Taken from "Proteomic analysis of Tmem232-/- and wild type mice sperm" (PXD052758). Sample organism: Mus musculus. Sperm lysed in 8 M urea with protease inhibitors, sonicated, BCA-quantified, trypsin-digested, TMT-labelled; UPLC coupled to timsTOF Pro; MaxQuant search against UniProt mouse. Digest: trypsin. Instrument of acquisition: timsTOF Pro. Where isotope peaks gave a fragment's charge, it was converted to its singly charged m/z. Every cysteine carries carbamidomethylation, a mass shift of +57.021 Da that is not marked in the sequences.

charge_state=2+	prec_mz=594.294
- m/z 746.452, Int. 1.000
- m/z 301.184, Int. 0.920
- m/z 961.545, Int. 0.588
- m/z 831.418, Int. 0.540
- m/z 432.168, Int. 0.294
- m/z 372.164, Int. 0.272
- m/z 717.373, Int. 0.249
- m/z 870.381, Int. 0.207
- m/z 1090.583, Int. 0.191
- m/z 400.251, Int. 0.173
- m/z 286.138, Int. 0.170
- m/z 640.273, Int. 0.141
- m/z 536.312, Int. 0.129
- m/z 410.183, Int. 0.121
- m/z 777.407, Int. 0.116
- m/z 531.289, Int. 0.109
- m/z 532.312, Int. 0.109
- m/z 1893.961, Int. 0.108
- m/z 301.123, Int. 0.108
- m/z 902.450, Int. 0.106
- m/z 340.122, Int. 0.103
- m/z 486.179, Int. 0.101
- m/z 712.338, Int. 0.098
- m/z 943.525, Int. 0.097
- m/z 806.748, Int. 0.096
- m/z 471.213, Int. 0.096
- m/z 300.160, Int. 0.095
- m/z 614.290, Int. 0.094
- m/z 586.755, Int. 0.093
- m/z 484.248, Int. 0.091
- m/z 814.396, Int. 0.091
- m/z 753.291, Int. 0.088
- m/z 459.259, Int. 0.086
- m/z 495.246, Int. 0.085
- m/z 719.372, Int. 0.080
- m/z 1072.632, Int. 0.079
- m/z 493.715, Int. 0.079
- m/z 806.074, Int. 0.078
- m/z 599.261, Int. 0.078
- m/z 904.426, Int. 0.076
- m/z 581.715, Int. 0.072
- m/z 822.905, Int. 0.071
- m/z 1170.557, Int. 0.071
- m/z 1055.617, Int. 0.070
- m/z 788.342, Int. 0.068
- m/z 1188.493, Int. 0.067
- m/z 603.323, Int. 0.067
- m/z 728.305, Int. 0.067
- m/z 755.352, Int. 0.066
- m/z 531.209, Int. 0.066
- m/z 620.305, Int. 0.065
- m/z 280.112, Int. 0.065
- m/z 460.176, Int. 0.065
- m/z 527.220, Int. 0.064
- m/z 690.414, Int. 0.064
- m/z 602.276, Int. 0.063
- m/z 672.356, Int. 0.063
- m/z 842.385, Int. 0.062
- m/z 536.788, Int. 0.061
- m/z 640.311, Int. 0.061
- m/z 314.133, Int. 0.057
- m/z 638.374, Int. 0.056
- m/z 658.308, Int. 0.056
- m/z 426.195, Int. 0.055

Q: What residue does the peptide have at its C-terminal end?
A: Lysine, K.

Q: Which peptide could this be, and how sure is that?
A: GDLANWMVPGK
Probability: 99%

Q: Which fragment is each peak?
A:
- b3, 286.14
- y3, 301.18
- int. ANW, 372.16
- y4, 400.25
- int. NWM, 432.17
- b5, 471.21
- y5, 531.29
- b6-17, 640.27
- y6, 717.37
- b7, 788.34
- y7-17, 814.40
- y7, 831.42
- b8-17, 870.38
- y8, 902.45

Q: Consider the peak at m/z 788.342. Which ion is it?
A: You are looking at b7 at m/z 788.342, which corresponds to the first 7 residues (GDLANWM), charge 1+.

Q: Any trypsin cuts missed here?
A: None.

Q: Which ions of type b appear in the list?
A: b3, b5 and b7.

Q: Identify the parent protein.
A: Succinyl-CoA:3-ketoacid coenzyme A transferase 2A, mitochondrial (Oxct2a, Q9JJN4), residues 406 to 416 (other genes whose proteins hold it: 1).